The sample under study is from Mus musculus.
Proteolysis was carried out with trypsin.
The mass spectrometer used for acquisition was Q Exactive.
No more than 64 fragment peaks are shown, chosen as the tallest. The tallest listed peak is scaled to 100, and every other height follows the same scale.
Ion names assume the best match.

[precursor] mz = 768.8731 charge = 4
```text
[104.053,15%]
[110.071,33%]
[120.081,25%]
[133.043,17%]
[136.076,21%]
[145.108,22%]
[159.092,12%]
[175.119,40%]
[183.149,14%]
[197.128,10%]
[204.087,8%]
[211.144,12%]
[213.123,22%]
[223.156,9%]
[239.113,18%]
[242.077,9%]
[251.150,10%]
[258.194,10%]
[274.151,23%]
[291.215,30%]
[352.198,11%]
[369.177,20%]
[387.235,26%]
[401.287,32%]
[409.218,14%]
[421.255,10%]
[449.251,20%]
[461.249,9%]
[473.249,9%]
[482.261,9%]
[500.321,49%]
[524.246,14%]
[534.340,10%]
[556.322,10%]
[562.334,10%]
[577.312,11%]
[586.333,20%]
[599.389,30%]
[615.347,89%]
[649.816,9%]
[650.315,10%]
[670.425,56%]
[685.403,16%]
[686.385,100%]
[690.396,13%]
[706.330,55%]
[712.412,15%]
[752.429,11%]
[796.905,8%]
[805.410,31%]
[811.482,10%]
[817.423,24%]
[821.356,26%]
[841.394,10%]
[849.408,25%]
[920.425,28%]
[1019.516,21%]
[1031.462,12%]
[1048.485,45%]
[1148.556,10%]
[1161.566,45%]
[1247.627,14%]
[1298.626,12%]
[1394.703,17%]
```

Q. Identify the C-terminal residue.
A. R = arginine.

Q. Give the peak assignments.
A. 686.385 = b5 | 615.347 = b4 | 706.330 = y7 | 500.321 = b3 | 1048.485 = y10 | 1161.566 = y11 | 175.119 = y1 | 110.071 = Imm-H | 805.410 = y15^2+ | 920.425 = y9 | 387.235 = b2 | 821.356 = y8 | 817.423 = b6 | 274.151 = b1 | 145.108 = intact tag | 449.251 = internal PLTH | 239.113 = internal TH | 133.043 = Imm-C(cam) | 104.053 = Imm-M | 183.149 = internal IP-CO | 690.396 = internal PLTHLQ | 211.144 = internal IP | 1031.462 = y10-NH3 | 1298.626 = y12 | 352.198 = internal LTH | 562.334 = internal PLTHL | 650.315 = y12^2+ iso1 | 251.150 = internal HL | 223.156 = internal HL-CO | 649.816 = y12^2+ | 461.249 = y4

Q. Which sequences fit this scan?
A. [iTRAQ4plex]-EILDAMNSDC[Carbamidomethyl]GIPLTHLQVDGGMTANR [0.99]

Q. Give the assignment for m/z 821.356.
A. The peak at m/z 821.356 is assigned to y8, which represents the last 8 residues (DGGMTANR), charge 1+.

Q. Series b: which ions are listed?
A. b1, b2, b3, b4, b5 and b6.

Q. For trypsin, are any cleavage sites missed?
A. The peptide contains none.

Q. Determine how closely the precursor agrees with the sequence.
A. The calculated m/z is 768.8722, so the error is +1.2 ppm.